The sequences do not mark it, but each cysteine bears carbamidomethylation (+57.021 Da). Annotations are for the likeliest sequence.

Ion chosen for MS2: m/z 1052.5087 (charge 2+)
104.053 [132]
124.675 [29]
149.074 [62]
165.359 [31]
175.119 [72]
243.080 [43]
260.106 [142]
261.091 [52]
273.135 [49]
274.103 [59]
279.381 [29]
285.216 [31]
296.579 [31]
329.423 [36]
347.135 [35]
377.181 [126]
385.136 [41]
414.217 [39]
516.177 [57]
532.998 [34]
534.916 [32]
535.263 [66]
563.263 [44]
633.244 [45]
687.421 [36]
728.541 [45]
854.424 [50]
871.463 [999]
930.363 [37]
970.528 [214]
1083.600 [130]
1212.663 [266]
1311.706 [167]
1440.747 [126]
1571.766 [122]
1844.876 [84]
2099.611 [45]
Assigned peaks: 175.119 y1 +R, 871.463 y8, 970.528 y9 +V, 1083.600 y10 +L, 1212.663 y11 +E, 1311.706 y12 +V, 1440.747 y13 +E, 1844.876 y17, 260.106 b2 +MQ, 347.135 b3 +S, 854.424 y8-NH3, 243.080 b2-NH3, 516.177 b5-NH3, 261.091 internal EM, 274.103 internal SGE, 104.053 imm(M)
Likeliest peptide: MQSGEMEVELVPQGTLAER, probability 99%
PTMs: none
Formula: C87H146N24O32S2

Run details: Digestion was done with trypsin. Acquired on Q Exactive HF with HCD.